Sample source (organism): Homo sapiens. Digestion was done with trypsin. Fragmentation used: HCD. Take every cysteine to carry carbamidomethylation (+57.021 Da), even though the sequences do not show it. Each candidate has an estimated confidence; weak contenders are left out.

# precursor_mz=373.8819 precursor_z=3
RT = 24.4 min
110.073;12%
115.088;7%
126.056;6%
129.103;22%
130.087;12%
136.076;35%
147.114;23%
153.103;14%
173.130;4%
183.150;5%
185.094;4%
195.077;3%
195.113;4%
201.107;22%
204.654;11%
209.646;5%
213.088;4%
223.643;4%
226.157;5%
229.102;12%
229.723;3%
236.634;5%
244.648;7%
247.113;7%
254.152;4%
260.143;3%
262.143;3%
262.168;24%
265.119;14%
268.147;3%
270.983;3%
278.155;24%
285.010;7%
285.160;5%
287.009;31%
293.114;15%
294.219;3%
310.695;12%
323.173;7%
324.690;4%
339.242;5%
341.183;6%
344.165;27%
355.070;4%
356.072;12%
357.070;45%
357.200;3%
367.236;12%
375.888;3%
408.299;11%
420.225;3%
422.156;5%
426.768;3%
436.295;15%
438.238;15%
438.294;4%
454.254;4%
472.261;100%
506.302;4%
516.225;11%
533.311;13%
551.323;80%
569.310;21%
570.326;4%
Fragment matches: 147.114 = y1, 278.155 = y2, 472.261 = y4, 236.634 = y4^2+, 569.310 = y5, 285.160 = y5^2+, 213.088 = b2, 341.183 = b3, 438.238 = b4, 551.323 = b5, 324.690 = b6^2+, 129.103 = y1-H2O, 130.087 = y1-NH3, 260.143 = y2-H2O, 357.200 = y3-H2O, 454.254 = y4-H2O, 195.077 = b2-H2O, 323.173 = b3-H2O, 420.225 = b4-H2O, 533.311 = b5-H2O, 185.094 = a2, 195.113 = internal-PP, 201.107 = internal-PM-CO, 226.157 = internal-PK, 229.102 = internal-PM, 339.242 = internal-KPL, 436.295 = internal-PKPL
Match: DPKPLPPPMK [99%]
Molecular formula: C52H86N12O13S; Protein: Phosphatidylinositol 3-kinase catalytic subunit type 3 (PIK3C3, Q8NEB9); Position in protein: 769-778; Residues the ladder does not order: D1-P2